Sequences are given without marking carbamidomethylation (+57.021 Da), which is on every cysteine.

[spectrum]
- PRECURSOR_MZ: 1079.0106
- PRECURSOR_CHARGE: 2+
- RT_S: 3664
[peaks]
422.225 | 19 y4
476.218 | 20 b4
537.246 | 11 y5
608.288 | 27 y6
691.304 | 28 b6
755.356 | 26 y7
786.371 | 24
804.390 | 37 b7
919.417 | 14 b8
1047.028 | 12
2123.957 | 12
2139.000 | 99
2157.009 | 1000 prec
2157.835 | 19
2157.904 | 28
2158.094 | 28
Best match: M[Oxidation]QLSQSLDNLQQFADSTSK - 90%
Modified residues: oxidation on M1
Elemental formula: C89H145N25O35S
Mass error: +0.5 ppm
Bond coverage: 8 of 18
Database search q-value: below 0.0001
Order not fixed by the main ion series: M1-S4, Q5-S6, N9-Q12, S16-K19

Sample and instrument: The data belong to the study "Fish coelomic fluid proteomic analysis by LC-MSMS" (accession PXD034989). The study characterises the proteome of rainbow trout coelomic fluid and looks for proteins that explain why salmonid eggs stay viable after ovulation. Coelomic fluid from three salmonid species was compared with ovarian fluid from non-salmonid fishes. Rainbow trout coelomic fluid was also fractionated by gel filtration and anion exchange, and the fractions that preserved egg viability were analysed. Proteins were subjected to digestion with trypsin. Spectra were acquired on timsTOF Pro.